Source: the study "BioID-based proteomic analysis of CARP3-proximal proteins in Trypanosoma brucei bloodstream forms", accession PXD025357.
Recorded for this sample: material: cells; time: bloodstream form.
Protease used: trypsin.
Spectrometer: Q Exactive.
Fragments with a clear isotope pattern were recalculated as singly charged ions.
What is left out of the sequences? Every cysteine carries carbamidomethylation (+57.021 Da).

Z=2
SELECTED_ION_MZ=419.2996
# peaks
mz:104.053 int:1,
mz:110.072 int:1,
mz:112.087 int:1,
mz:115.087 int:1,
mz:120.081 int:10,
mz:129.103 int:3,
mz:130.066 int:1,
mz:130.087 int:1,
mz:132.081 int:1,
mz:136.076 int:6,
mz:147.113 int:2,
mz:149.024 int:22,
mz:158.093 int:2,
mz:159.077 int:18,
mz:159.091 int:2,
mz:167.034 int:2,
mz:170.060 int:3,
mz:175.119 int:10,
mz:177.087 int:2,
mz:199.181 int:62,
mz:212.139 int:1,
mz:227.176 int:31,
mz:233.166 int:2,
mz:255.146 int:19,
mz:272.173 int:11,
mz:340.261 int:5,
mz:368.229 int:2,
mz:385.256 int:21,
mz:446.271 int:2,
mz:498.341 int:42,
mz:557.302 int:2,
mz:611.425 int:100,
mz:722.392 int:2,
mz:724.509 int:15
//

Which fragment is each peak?
y1 (175.12), y2 (272.17), y3 (385.26), y4 (498.34), y5 (611.43), y6 (724.51), b2 (227.18), b3 (340.26), y1-NH3 (158.09), y2-NH3 (255.15), y3-NH3 (368.23), a2 (199.18), imm R-NH3 (112.09)

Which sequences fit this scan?
1) LLLLLPR, 99%

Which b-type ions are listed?
b2 and b3.